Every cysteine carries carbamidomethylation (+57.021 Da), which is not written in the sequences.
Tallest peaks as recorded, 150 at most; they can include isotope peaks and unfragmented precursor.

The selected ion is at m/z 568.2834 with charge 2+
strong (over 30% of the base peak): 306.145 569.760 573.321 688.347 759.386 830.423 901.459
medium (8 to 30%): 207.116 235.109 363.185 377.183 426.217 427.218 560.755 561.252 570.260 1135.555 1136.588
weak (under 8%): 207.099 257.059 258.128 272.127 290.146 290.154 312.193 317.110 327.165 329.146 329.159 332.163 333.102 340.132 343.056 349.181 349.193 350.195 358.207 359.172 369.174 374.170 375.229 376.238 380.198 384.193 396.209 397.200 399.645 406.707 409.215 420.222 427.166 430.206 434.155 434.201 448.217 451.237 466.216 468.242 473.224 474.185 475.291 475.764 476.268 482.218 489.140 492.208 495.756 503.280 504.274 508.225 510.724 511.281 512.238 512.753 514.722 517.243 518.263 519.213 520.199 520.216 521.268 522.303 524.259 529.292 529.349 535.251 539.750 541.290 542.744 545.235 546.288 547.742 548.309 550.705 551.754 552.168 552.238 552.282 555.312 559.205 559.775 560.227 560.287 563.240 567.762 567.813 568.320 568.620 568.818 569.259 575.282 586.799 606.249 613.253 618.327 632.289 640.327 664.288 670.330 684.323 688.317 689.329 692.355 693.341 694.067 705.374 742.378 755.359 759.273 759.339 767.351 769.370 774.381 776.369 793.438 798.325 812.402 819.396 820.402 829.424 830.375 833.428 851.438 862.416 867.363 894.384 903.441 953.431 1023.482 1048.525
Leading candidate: SFAAADPLTDK
ID confidence: firm
Alternatives: none
Chemical formula: C50H78N12O18
Monoisotopic mass: 1134.5557 Da
Precursor error: -3.0 ppm
Intensity explained: 60%
Cleavages seen: 8 of 10
Protein's organism: Akkermansia muciniphila
Measured neutral mass: 1134.552 Da
Matched peaks:
| m/z | ion |
|---|---|
| 207.116 | a2 |
| 235.109 | b2 |
| 306.145 | b3 |
| 329.146 | internal-AAAD |
| 359.172 | b4-18 |
| 363.185 | y3 |
| 377.183 | b4 |
| 380.198 | y7^2+ |
| 406.707 | y8-18^2+ |
| 420.222 | a5 |
| 427.218 | internal-DPLT |
| 430.206 | b5-18 |
| 448.217 | b5 |
| 451.237 | y9^2+ |
| 476.268 | y4 |
| 535.251 | a6 |
| 545.235 | b6-18 |
| 555.312 | y5-18 |
| 559.775 | p-17^2+ |
| 563.240 | b6 |
| 573.321 | y5 |
| 670.330 | y6-18 |
| 688.347 | y6 |
| 755.359 | b8-18 |
| 759.386 | y7 |
| 812.402 | y8-18 |
| 830.423 | y8 |
| 901.459 | y9 |
| 1048.525 | y10 |
| 1135.555 | p |

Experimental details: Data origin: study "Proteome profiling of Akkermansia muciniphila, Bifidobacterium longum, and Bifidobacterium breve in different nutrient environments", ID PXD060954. Biological source: Akkermansia muciniphila ATCC BAA-835. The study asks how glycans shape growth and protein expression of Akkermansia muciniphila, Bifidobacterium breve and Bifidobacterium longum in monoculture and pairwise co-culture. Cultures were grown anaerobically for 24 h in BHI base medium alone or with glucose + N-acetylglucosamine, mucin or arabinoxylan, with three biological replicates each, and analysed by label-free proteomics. The sample: strain: ATCC BAA-835; treatment: monoculture; medium: BHI base medium; material: cell pellet; time: 24 h. Peptides were produced with trypsin as the protease. The peptides were measured on timsTOF Pro.